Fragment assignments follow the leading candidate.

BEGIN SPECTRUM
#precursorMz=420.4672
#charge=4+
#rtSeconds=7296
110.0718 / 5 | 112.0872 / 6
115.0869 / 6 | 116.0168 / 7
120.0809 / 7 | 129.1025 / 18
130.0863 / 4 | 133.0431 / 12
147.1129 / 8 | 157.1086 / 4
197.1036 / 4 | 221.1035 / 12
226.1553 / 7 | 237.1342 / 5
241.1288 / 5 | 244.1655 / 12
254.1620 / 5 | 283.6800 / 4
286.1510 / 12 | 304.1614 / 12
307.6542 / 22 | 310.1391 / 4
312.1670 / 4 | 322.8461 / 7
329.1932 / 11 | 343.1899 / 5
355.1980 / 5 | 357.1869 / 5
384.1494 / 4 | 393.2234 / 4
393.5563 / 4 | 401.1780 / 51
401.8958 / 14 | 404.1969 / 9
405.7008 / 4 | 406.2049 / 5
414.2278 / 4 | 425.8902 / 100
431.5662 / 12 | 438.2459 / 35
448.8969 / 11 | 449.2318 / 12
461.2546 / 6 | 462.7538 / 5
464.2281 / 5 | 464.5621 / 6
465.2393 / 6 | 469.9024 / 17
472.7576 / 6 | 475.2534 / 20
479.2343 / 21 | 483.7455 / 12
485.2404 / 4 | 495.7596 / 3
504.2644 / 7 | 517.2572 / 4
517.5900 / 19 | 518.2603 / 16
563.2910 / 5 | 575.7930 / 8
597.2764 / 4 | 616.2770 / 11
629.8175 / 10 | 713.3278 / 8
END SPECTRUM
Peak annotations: [(425.8902, "b11+++"), (401.1780, "b3"), (307.6542, "b5++"), (479.2343, "b12+++"), (475.2534, "b8-NH3++"), (129.1025, "y1-H2O"), (483.7455, "y8++"), (244.1655, "y2"), (133.0431, "immonium C(cam)"), (286.1510, "b2"), (616.2770, "y5"), (629.8175, "b11-NH3++"), (404.1969, "y3"), (147.1129, "y1"), (713.3278, "y6"), (226.1553, "y2-H2O"), (322.8461, "b8+++"), (112.0872, "immonium R-NH3"), (465.2393, "y12+++"), (357.1869, "b6++"), (355.1980, "b9+++"), (563.2910, "int(PRPPD)"), (254.1620, "int(PR)"), (384.1494, "b3-NH3"), (597.2764, "b5-NH3"), (310.1391, "int(PPD)"), (130.0863, "y1-NH3")]
Putative IDs: {"REN[Deamidated]GRVPRPPDC[Carbamidomethyl]PK": "very strong"}
PTMs: deamidation on N3 and carbamidomethylation on C12
Formula: C69H115N25O22S
Monoisotopic mass: 1677.8369 Da
Error: +1.6 ppm
Matched intensity: 56%
Bonds covered: 9 of 13
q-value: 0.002
Stretches of unproven order: R1-E2, G4-R5, P7-R8, P10-D11

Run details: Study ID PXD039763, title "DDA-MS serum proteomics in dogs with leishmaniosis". Origin (species): Canis lupus familiaris. Sample conditions: material: serum; extract: SCX elution 100 mM NH4HCO3. Enzyme used for proteolysis: trypsin. Which instrument? Q Exactive.